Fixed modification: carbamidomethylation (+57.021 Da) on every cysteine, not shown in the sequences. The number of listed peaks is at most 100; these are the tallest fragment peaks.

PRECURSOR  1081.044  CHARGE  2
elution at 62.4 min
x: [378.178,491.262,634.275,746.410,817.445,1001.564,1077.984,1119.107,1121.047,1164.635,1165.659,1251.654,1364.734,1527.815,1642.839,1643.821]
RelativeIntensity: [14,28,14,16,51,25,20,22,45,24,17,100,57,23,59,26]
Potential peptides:
- YGGAGLDYLSYAIALEEISR (0.90)
Chemical formula: C98H149N23O32; Calculated monoisotopic mass: 2160.0739 Da; Bond coverage: 8 of 19; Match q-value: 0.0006; Observed mass: 2160.073 Da; Residues the ladder does not order: Y1-L6, A12-I13, L15-R20
Peak labels: y6+ 746.410, y7+ 817.445, y9+ 1001.564, y10+ 1164.635, y11+ 1251.654, y12+ 1364.734, y13+ 1527.815, y14+ 1642.839, b7+ 634.275

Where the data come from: Recorded for this sample: material: salivary glands (mature females); extract: soluble protein, trypsin digest. Protein cleavage by trypsin. Recorded on Q Exactive Plus.